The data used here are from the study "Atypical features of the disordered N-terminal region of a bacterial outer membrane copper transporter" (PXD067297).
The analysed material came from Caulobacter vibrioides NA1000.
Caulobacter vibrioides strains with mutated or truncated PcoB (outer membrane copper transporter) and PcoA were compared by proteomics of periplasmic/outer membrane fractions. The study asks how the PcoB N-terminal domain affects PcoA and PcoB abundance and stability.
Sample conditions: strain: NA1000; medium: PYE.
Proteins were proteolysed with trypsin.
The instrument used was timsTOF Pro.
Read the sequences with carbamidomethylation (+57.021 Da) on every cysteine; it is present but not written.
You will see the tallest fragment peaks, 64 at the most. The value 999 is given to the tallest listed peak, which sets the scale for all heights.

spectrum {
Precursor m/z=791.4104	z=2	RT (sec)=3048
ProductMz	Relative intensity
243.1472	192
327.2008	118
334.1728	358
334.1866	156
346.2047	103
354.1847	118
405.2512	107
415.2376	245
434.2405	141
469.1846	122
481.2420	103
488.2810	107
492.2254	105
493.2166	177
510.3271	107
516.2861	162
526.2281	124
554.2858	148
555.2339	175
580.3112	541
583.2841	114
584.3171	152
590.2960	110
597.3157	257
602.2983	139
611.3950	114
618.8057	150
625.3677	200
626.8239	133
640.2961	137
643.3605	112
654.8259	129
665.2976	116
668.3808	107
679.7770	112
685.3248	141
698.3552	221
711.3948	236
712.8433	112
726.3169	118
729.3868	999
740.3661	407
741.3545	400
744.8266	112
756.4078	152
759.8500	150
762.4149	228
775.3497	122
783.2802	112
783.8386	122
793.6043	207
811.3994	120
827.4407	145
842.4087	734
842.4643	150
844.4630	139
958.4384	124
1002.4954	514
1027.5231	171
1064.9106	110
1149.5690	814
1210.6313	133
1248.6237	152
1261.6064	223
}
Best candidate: SVFVFCLPGSNGAVK
Certainty: very strong, 99%
Molecular formula: C72H112N18O20S; Monoisotopic mass: 1580.8021 Da; Intensity explained: 30%; Specificity: one end was not made by the enzyme; Residues whose order the peaks leave open: S1-V2, P8-S10, N11-K15
Marked peaks: 729.3868 (y8); 1149.5690 (y11); 580.3112 (b5); 1002.4954 (y10); 334.1728 (b3); 698.3552 (y13^2); 1248.6237 (y12); 842.4643 (y9); 488.2810 (y5)